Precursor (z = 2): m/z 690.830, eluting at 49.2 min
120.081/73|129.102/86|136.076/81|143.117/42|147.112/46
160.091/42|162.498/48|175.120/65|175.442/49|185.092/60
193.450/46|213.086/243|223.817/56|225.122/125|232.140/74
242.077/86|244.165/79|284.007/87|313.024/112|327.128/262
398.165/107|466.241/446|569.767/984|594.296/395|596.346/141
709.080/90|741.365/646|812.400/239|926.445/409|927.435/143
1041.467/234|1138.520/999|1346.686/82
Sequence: [Acetyl]-SIPDNAFQSFGR, 0.99
Formula: C61H89N17O20
Share of listed intensity explained: 80%
Protein's organism: Homo sapiens
Measured neutral mass: 1379.645 Da
Matched peaks: Imm-F 120.081, y1 175.120, int(PD-CO) 185.092, int(PD) 213.086, b2-H2O 225.122, y2 232.140, int(PDN) 327.128, int(PDNA) 398.165, y4 466.241, y10 2+ 569.767, y5 594.296, y6 741.365, y7 812.400, y8 926.445, y9 1041.467, y10 1138.520

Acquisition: The sample material stems from Homo sapiens. Digestion enzyme: trypsin. The technique used to fragment the peptides was HCD.